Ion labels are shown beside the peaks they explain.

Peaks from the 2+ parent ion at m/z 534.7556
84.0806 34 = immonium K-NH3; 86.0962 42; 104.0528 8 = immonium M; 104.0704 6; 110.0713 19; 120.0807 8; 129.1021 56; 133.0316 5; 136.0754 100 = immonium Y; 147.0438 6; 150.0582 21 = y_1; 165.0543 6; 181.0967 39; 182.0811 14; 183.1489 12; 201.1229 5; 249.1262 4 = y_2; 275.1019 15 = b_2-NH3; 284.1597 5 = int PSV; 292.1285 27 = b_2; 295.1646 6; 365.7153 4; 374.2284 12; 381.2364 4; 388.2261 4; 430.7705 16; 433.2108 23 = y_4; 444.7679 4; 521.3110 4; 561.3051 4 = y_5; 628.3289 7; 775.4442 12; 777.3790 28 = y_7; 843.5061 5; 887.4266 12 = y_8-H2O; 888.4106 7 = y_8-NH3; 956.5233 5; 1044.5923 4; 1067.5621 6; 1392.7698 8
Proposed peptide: YQSEKPSVM (prob. 0.99)
Elemental formula: C46H73N11O16S
Theoretical neutral mass: 1067.4957 Da
Bond coverage: 5 of 8
From protein: Protein phosphatase EYA3 (EYA3, Q99504)
Residues: 237-245
Taxon: Homo sapiens
Observed mass: 1067.497 Da
Order taken from the database: Y1-Q2, S3-E4, P6-S7

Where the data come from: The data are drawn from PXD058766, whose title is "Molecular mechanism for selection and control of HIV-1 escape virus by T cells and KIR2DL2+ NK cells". The study's record names Homo sapiens and Human immunodeficiency virus 1. The study examines how HLA-C*12:02-restricted CD8+ T cells select an HIV-1 Pol escape mutant (PolV472A) and how KIR2DL2+ NK cells recognise cells infected with it. HLA class I immunopeptidomes were profiled from CD4.221-C*12:02 cells infected with wild-type NL4-3 or the PolV472A mutant virus, each sample split into odd and even HPLC fraction pools. HLA class I-peptide complexes immunoprecipitated with W6/32 from infected cells, acid-eluted, RP-HPLC pre-fractionated into odd/even pools; nanoLC C18 60 min gradient, Q Exactive HF-X DDA, HCD. There was no protease digestion in this experiment.